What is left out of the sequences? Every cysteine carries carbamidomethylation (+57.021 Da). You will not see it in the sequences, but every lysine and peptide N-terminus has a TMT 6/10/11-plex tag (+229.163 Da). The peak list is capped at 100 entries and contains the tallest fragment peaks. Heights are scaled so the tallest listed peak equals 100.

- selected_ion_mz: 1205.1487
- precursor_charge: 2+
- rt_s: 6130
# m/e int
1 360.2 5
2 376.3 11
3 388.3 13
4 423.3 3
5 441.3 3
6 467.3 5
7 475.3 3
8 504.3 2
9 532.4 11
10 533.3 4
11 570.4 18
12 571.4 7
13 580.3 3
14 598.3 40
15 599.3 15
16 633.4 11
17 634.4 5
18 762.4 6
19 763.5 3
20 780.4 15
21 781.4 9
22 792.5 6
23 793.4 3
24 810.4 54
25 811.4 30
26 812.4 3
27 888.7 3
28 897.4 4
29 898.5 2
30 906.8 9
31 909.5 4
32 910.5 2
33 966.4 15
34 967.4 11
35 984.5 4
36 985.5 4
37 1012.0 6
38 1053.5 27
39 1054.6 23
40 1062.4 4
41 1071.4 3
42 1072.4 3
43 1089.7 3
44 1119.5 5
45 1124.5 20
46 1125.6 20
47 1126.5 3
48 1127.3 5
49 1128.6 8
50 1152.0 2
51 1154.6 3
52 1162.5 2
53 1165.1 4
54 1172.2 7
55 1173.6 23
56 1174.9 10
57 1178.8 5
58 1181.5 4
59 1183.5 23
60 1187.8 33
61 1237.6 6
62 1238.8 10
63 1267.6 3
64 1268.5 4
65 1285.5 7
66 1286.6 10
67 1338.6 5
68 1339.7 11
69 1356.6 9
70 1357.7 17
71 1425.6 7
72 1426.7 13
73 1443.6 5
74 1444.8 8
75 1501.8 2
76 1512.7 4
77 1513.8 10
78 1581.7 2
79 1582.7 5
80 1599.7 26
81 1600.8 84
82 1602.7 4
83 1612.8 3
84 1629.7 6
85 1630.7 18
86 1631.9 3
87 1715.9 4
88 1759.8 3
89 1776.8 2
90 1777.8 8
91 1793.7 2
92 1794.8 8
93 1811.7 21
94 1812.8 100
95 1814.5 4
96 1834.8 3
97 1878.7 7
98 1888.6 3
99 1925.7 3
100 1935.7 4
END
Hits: {"GTPIPDSSSTLASGEFTGVK": "99%"}
PTMs: only the fixed ones
Chemical formula: C100[13C]8H175N23[15N]2O36
Explained intensity: 45%
Backbone bonds with an ion: 16 of 19
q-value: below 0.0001
Species: Mus musculus
Neutral mass: 2408.283 Da
Peak assignments: 360.2 (a2); 376.3 (y1); 388.3 (b2); 467.3 (b3-H2O); 475.3 (y2); 532.4 (y3); 533.3 (y3 iso1); 570.4 (a4); 580.3 (b4-H2O); 598.3 (b4); 599.3 (b4 iso1); 633.4 (y4); 634.4 (y4 iso1); 762.4 (y5-H2O); 780.4 (y5); 781.4 (y5 iso1); 792.5 (b6-H2O); 793.4 (b6-H2O iso1); 810.4 (b6); 811.4 (b6 iso1); 897.4 (b7); 898.5 (b7 iso1); 906.8 (y16++); 909.5 (y6); 910.5 (y6 iso1); 966.4 (y7 or b8-H2O); 984.5 (b8); 1053.5 (y8 or b9-H2O); 1071.4 (b9); 1124.5 (y9); 1154.6 (b10-H2O); 1237.6 (y10); 1267.6 (b11-H2O); 1285.5 (b11); 1356.6 (b12); 1443.6 (b13); 1512.7 (y13); 1581.7 (y14-H2O); 1582.7 (y14-NH3); 1599.7 (y14); 1629.7 (b15); 1776.8 (b16); 1793.7 (y16-H2O); 1794.8 (y16-NH3); 1811.7 (y16)

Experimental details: The sample analysed here came from Mus musculus. Experimental condition: strain: C57BL/6J background; material: hippocampus; time: postnatal day 20; extract: total proteome (phospho-enrichment flow-through), high-pH reversed-phase fraction; tmt mix: 5 control and 5 Ndr1/2 double knockout hippocampi; fraction: high-pH fraction 4. Proteolytic enzyme: trypsin. MS2 spectra: CID, acquired on Orbitrap Eclipse. The fragment scans are low resolution (about ±0.5 m/z).